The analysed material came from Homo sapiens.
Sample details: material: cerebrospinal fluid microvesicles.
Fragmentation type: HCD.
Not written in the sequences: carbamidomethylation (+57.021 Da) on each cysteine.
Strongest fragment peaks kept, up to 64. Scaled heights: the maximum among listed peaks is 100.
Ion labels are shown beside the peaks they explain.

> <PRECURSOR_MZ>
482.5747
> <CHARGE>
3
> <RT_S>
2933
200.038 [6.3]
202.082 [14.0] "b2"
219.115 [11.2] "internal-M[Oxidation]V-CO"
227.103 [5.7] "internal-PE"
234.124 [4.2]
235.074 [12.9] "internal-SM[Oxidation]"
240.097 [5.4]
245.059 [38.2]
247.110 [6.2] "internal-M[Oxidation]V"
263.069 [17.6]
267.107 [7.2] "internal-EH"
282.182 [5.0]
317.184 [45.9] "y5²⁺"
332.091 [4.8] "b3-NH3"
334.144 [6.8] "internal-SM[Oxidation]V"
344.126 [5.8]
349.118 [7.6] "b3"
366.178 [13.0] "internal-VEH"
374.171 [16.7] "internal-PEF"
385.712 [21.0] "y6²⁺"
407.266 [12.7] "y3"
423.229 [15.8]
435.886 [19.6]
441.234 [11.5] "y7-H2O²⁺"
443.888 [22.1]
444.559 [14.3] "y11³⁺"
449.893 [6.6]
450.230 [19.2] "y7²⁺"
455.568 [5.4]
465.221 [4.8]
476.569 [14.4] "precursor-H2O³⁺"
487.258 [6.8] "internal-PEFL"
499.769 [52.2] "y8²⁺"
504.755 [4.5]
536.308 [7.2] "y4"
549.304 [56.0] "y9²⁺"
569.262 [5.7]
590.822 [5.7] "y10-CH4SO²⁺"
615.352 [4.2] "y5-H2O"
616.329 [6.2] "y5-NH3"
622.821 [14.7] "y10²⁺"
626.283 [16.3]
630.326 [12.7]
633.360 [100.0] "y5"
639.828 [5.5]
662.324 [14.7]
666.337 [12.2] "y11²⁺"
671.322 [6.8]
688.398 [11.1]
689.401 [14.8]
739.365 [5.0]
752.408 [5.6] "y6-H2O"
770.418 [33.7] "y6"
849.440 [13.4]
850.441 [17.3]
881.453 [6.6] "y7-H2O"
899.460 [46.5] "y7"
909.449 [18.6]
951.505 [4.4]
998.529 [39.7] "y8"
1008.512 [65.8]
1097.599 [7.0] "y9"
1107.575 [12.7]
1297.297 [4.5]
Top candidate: NSM[Oxidation]VVEHPEFLK
Confidence: 99%
Chemical formula: C64H100N16O20S
Mass error: +0.2 ppm
Intensity explained: 62%
Backbone bonds with an ion: 9 of 11
Source protein: Gelsolin (GSN, P06396)
Taxon: Homo sapiens
Residues whose order the peaks leave open: F10-K12